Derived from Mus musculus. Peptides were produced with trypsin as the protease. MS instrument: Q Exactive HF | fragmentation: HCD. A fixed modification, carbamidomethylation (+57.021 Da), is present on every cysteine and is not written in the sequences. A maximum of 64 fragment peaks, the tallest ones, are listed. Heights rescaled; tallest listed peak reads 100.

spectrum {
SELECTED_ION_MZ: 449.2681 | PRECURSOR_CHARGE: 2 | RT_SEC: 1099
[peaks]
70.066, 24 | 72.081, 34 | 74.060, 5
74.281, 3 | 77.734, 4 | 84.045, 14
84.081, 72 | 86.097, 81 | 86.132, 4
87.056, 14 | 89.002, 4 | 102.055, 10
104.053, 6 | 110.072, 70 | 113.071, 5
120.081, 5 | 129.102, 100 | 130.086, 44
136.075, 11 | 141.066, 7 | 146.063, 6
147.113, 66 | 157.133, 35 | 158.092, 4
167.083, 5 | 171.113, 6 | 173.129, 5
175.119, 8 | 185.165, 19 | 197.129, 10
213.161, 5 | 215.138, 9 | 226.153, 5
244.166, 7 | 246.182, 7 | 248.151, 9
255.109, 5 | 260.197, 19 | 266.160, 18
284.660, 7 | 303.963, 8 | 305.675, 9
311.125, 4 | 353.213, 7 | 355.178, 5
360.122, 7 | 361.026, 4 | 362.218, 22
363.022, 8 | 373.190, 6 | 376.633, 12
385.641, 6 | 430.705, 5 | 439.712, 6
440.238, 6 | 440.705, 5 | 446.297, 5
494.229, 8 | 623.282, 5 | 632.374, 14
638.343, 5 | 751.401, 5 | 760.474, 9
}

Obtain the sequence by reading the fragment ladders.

The neutral mass is 896.522 Da for the 2+ precursor at m/z 449.2681.

The y-ion series, read from the C-terminus, with a start of 19.018 (water plus a proton):
y1 147.113: +128.095 = K
y2 260.197: +113.084 = L/I
y4 446.297: +186.100 = a gap, perhaps S + V
y5 632.374: +186.077 = W
y6 760.474: +128.100 = K
From the last y ion to the intact peptide (MH+): 137.05 = H

The b series goes from the N-terminus, and its starting value is a proton (1.007):
b2 266.160: +265.153 = a gap, perhaps H + K
b? 638.343: +372.183 = an unresolved gap
From the last b ion to the whole peptide (MH+, less water): 241.18 = a gap, perhaps K + L/I

What the steps support is HKW(186.100 Da)LK; they leave the rest open. Any L could be I.

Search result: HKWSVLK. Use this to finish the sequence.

186.100 Da is SV, whose residues add up to 186.100.
Total: 896.523 Da calculated, 896.522 Da from the precursor.

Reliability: high, 99%
Ions assigned:
ion	m/z
y1-18	129.102
Imm-L/I	86.097
Imm-K-17	84.081
Imm-H	110.072
y1	147.113
y1-17	130.086
Imm-V	72.081
y2	260.197
internal VL-28	185.165
b2	266.160
y5	632.374
b2-18	248.151
y4-17^2	215.138
y6	760.474
internal WSV	373.190
b5	638.343
internal VL	213.161
y4	446.297
internal WSV-18	355.178